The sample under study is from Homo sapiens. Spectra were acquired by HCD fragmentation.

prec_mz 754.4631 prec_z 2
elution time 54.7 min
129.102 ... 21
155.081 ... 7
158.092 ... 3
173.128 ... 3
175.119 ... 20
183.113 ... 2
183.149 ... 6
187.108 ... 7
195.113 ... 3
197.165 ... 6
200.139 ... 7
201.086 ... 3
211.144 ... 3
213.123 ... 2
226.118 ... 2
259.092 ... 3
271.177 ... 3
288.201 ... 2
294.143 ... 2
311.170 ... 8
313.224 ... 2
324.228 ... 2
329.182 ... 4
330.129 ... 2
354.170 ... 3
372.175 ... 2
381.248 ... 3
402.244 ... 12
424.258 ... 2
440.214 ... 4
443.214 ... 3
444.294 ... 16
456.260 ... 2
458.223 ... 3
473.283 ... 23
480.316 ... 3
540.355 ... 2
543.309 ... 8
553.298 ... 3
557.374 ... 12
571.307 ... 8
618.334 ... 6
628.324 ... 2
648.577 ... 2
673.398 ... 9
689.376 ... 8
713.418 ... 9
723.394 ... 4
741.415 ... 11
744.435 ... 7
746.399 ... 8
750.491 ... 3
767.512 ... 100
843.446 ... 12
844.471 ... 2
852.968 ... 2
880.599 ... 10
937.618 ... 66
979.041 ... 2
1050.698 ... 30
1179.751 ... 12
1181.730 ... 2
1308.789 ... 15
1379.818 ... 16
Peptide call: KAEELGLPILGVLR
Match probability: 0.99
Could also be: none close
Molecular formula: C69H122N18O19; Calculated monoisotopic mass: 1506.9134 Da; Precursor mass error: -1.1 ppm; Matched intensity: 72%; Bond coverage: 11 of 13; Protein: 3-ketoacyl-CoA thiolase, peroxisomal (ACAA1, P09110); Protein positions: 292-305; Precursor neutral mass: 1506.912 Da; Order not shown by the fragments: P8-I9, G11-V12
Labelled peaks:
129.102 ... 21 "none"
155.081 ... 7 "none"
158.092 ... 3 "y1-NH3"
173.128 ... 3 "none"
175.119 ... 20 "y1"
183.113 ... 2 "b2-NH3"
183.149 ... 6 "internal LP-CO"
187.108 ... 7 "none"
195.113 ... 3 "none"
197.165 ... 6 "none"
200.139 ... 7 "b2"
201.086 ... 3 "internal AE"
211.144 ... 3 "internal LP"
213.123 ... 2 "none"
226.118 ... 2 "none"
259.092 ... 3 "internal EE"
271.177 ... 3 "y2-NH3"
288.201 ... 2 "y2"
294.143 ... 2 "none"
311.170 ... 8 "b3-H2O"
313.224 ... 2 "none"
324.228 ... 2 "internal LPI"
329.182 ... 4 "b3"
330.129 ... 2 "internal AEE"
354.170 ... 3 "none"
372.175 ... 2 "internal EEL"
381.248 ... 3 "internal LGLP"
402.244 ... 12 "none"
424.258 ... 2 "none"
440.214 ... 4 "b4-H2O"
443.214 ... 3 "internal AEEL"
444.294 ... 16 "y4"
456.260 ... 2 "none"
458.223 ... 3 "b4"
473.283 ... 23 "none"
480.316 ... 3 "internal PILGV"
540.355 ... 2 "y5-NH3"
543.309 ... 8 "a5"
553.298 ... 3 "b5-H2O"
557.374 ... 12 "y5"
571.307 ... 8 "b5"
618.334 ... 6 "none"
628.324 ... 2 "b6"
648.577 ... 2 "none"
673.398 ... 9 "none"
689.376 ... 8 "none"
713.418 ... 9 "a7"
723.394 ... 4 "b7-H2O"
741.415 ... 11 "b7"
744.435 ... 7 "none"
746.399 ... 8 "none"
750.491 ... 3 "y7-NH3"
767.512 ... 100 "y7"
843.446 ... 12 "none"
844.471 ... 2 "none"
852.968 ... 2 "none"
880.599 ... 10 "y8"
937.618 ... 66 "y9"
979.041 ... 2 "none"
1050.698 ... 30 "y10"
1179.751 ... 12 "y11"
1181.730 ... 2 "none"
1308.789 ... 15 "y12"
1379.818 ... 16 "y13"